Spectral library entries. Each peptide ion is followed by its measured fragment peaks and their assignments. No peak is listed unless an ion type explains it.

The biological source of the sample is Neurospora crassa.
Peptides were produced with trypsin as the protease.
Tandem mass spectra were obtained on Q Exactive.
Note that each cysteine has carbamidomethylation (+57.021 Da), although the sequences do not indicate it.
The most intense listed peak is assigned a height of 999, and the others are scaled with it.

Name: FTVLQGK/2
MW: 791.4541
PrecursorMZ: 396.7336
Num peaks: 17
101.072 100 imm(Q)
120.081 999 imm(F)
129.103 415 y1-H2O
130.087 161 y1-NH3
147.113 194 y1
186.124 45 y2-H2O
204.135 157 y2
221.129 245 a2
231.113 62 b2-H2O
249.123 39 b2
314.182 99 y3-H2O
315.165 140 y3-NH3
332.194 99 y3
341.220 12 internal VLQ
445.277 160 y4
544.347 93 y5
645.394 62 y6
Confidence in the match: firm